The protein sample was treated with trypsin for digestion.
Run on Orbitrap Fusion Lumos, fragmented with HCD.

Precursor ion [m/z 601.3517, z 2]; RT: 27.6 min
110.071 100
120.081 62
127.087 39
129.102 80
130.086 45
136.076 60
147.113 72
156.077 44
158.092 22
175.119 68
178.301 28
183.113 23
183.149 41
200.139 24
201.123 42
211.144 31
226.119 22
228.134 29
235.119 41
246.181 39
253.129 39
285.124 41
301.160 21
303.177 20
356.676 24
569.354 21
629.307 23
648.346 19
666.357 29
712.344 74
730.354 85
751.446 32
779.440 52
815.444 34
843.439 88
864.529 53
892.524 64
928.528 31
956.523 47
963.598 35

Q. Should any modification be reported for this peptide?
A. Yes, this peptide carries oxidation on M1.

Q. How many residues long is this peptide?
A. 10 residues long.

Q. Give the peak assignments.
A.
ion	m/z
y1-H2O	129.102
y1-NH3	130.086
y1	147.113
y2	246.181
b6-H2O++	356.676
prec-CH4SO++	569.354
b5	629.307
b6-CH4SO	666.357
b6-H2O	712.344
b6	730.354
b7-CH4SO	779.440
a7	815.444
b7	843.439
b8-CH4SO	892.524
a8	928.528
b8	956.523

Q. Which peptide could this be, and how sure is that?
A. M(+15.99)RDPITILVK (very strong)

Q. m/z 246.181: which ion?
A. Assignment for m/z 246.181: y2, i.e. the last 2 residues (VK), charge 1+.

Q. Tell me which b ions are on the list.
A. b5, b6, b7 and b8.

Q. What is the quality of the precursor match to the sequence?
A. The theoretical value, m/z 601.3523, yields a relative error of -1.0 ppm.